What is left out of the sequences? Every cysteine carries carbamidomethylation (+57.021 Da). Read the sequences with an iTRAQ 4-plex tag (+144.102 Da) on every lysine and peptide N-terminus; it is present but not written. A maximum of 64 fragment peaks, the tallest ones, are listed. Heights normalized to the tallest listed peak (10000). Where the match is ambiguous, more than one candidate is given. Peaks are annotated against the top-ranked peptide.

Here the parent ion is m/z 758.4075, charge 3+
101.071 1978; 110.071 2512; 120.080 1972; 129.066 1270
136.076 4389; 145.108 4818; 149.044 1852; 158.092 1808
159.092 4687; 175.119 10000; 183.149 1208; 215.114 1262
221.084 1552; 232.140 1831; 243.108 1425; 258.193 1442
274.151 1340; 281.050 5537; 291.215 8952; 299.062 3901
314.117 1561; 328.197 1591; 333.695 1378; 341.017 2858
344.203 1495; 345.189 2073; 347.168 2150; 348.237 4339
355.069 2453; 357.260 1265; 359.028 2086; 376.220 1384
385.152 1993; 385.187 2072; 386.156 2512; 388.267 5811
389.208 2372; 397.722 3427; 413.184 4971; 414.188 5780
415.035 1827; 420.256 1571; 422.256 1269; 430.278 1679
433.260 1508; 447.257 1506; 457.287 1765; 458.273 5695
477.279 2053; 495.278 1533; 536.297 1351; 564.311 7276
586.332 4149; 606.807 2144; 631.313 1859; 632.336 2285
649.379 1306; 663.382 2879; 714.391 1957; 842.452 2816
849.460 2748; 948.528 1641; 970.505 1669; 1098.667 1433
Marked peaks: 291.215: y1 +K, 348.237: y2 +G, 477.279: y3 +E, 564.311: y4 +S, 663.382: y5 +V, 849.460: y6 +W, 948.528: y7 +V, 274.151: b1 +E, 345.189: b2 +A, 458.273: b3 +I, 586.332: b4 +Q, 714.391: b5 +Q, 842.452: b6 +Q, 970.505: b7 +Q, 430.278: a3, 101.071: immonium Q, 159.092: immonium W, 145.108: whole tag
Ranking:
1. EAIQQQQNQLVWVSEGK, firm, 99%
Modified residues: only the fixed ones; Chemical formula: C94[13C]6H161N27[15N]2O31; Monoisotopic mass: 2272.2055 Da; Mass error: -2.1 ppm; Share of listed intensity explained: 36%; Cleavages seen: 14 of 16; Source protein: Tight junction protein 1 (Tjp1, P39447)

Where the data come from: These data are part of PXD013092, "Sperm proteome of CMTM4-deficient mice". Organism of origin: Mus musculus. Sample conditions: material: sperm; itraq mix: Cmtm4 knockout and wild type. The digest was prepared with trypsin. Instrument: Q Exactive.